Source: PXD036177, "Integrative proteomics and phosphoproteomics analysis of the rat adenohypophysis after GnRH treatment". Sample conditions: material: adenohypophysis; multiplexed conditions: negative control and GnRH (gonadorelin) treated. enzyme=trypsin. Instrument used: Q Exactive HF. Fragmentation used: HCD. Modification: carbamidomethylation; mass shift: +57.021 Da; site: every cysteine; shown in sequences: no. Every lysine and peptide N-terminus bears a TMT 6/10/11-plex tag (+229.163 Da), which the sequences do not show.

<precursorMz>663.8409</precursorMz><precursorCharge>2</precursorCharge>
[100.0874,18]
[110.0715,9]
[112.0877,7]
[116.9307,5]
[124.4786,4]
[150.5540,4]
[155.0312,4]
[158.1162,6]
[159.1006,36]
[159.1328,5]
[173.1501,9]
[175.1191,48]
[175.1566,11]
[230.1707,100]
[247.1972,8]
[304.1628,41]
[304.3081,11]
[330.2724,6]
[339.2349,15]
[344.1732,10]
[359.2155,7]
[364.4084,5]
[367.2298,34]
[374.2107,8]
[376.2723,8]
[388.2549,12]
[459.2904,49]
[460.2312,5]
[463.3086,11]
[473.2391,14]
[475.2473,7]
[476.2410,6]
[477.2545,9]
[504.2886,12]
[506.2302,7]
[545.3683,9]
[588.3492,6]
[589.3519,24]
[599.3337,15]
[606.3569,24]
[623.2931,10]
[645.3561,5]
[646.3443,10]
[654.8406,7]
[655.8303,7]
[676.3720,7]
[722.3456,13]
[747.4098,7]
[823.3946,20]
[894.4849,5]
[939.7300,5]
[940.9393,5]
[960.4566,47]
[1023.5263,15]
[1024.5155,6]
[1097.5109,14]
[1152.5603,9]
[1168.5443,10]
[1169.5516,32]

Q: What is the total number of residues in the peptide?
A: 9 residues long.

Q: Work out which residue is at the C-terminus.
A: R (arginine).

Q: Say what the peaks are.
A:
110.0715: imm(H)
112.0877: imm(R-NH3)
175.1191: y1+
230.1707: tag ion
304.1628: y2+
339.2349: a1+
367.2298: b1+
374.2107: b5++
504.2886: b2+
654.8406: precursor-H2O++
676.3720: b4+
722.3456: y6+
747.4098: b5+
823.3946: y7+
894.4849: b6+
960.4566: y8+
1023.5263: b7+
1152.5603: b8+

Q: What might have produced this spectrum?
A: HHTAAFEER
Assignment confidence: firm

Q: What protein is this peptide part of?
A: Plectin (Plec, P30427), residues 440 to 448.